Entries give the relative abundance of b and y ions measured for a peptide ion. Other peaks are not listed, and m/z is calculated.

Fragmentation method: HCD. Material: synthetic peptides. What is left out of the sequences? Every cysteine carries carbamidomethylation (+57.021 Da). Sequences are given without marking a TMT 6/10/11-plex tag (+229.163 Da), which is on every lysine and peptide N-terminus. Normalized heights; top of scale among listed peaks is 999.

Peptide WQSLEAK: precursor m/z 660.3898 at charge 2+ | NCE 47
376.276 799 y1
416.250 999 b1
447.313 839 y2
544.308 759 b2
576.355 380 y3
631.340 569 b3
689.440 160 y4
744.424 210 b4
776.472 240 y5
873.467 240 b5
904.530 110 y6
944.504 50 b6

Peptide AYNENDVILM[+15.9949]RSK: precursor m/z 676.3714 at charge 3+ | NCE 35
301.207 270 b1
310.208 60 y3^2
376.276 240 y1
463.308 210 y2
464.271 120 b2
546.344 250 y7^2
578.314 110 b3
707.356 150 b4
782.422 40 y11^2
821.399 60 b5
863.953 80 y12^2
936.426 999 b6
1035.495 350 b7
1148.578 190 b8
1261.663 40 b9
1651.831 30 b12

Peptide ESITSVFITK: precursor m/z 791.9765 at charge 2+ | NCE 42
359.213 889 b1
376.276 639 y1
446.245 999 b2
477.323 639 y2
559.329 350 b3
590.407 240 y3
660.377 330 b4
737.476 250 y4
747.409 480 b5
836.544 60 y5
846.477 260 b6
923.576 80 y6
993.545 200 b7
1024.624 70 y7
1106.630 40 b8
1137.708 10 y8
1207.677 10 b9
1224.740 20 y9

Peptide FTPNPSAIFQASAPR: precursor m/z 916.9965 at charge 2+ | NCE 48
175.119 270 y1
272.172 320 y2
343.209 100 y3
377.239 999 b1
430.241 110 y4
478.286 470 b2
501.278 100 y5
629.337 70 y6
689.382 370 b4
776.405 120 y7
873.467 90 b6
889.489 50 y8
944.504 110 b7
960.526 60 y9
1047.558 30 y10
1057.588 40 b8
1144.611 110 y11
1355.707 70 y13

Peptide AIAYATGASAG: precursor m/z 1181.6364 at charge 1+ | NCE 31
301.207 529 b1
414.291 649 b2
485.328 999 b3
648.392 999 b4
719.429 829 b5
820.477 380 b6
877.498 420 b7
948.535 430 b8
1035.567 320 b9

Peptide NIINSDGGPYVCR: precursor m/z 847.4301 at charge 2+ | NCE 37
175.119 340 y1
335.150 90 y2
344.213 899 b1
434.218 50 y3
457.297 579 b2
462.206 10 y8^2
570.381 280 b3
597.281 20 y4
684.424 160 b4
694.334 70 y5
751.356 50 y6
771.456 40 b5
808.377 999 y7
886.483 220 b6
923.404 50 y8
943.505 60 b7
1000.526 250 b8
1010.436 90 y9
1097.579 20 b9
1124.479 170 y10
1237.563 250 y11
1260.642 50 b10
1350.647 70 y12
1359.711 10 b11
1519.741 120 b12

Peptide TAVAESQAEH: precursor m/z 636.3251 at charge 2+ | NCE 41
156.077 999 y1
285.119 110 y2
331.218 110 b1
356.156 70 y3
402.255 270 b2
501.323 400 b3
572.361 390 b4
701.403 360 b5
788.435 160 b6
916.494 180 b7
987.531 70 b8
1116.573 30 b9

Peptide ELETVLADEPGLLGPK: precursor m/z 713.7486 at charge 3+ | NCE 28
237.168 30 y2^2
376.276 60 y1
455.800 500 y7^2
473.328 480 y2
520.321 10 y8^2
530.350 999 y3
601.339 30 b3
643.434 330 y4
702.387 60 b4
756.518 30 y5
801.456 260 b5
813.540 50 y6
910.592 190 y7
914.540 180 b6
985.577 150 b7
1100.604 110 b8
1154.662 10 y9
1229.646 400 b9
1383.720 30 b11

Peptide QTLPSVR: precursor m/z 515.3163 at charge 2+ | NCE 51
175.119 829 y1
274.187 90 y2
358.229 679 b1
361.219 30 y3
458.272 240 y4
459.276 999 b2
571.356 70 y5
572.361 380 b3
669.413 20 b4
672.404 50 y6
756.445 30 b5

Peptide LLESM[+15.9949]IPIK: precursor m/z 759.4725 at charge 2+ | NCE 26
343.254 280 b1
376.276 300 y1
456.338 190 b2
489.360 20 y2
585.381 300 b3
586.413 999 y3
672.413 80 b4
699.497 140 y4
819.448 160 b5
846.532 50 y5
932.532 539 b6
933.564 330 y6
1029.585 10 b7
1062.607 140 y7
1142.669 140 b8
1175.691 170 y8

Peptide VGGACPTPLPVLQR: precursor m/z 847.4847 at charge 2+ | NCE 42
175.119 859 y1
303.178 210 y2
329.239 969 b1
386.260 360 b2
416.262 140 y3
443.282 579 b3
514.319 729 b4
515.330 110 y4
612.383 440 y5
674.349 999 b5
725.467 30 y6
771.402 60 b6
822.520 330 y7
872.450 430 b7
923.567 50 y8
1020.620 290 y9
1082.587 180 b9
1180.651 70 y10
1251.688 60 y11
1308.709 40 y12
1365.731 240 y13

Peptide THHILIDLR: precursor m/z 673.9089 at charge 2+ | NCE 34
175.119 120 y1
288.203 999 y2
331.218 80 b1
359.714 40 b4^2
403.230 20 y3
416.256 50 b5^2
440.274 30 y7^2
468.277 90 b2
472.798 30 b6^2
508.804 20 y8^2
530.311 50 b7^2
605.336 110 b3
629.398 30 y5
718.420 100 b4
742.482 50 y6
831.504 70 b5
879.541 90 y7
944.588 30 b6
1016.600 80 y8
1059.615 440 b7

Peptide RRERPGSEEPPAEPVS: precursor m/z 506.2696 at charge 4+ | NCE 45
106.050 30 y1
205.118 10 y2
271.690 70 b2^2
302.171 50 y3
399.893 60 b8^3
414.262 20 b4^2
442.907 320 b9^3
475.258 999 b10^3
507.609 60 b11^3
531.288 60 b12^3
534.815 10 b7^2
542.372 10 b2
574.302 20 b13^3
599.336 100 b8^2
663.857 200 b9^2
712.384 110 b10^2
760.910 30 b11^2
796.429 80 b12^2

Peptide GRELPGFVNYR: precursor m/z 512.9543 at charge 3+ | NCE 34
175.119 500 y1
222.150 166 b2^2
286.671 500 b3^2
343.213 333 b4^2
420.250 166 b6^2
426.722 500 y7^2
452.225 166 y3
493.785 666 b7^2
543.319 500 b8^2
551.294 333 y4
600.340 999 b9^2
681.872 333 b10^2
698.362 166 y5
755.383 500 y6
852.436 666 y7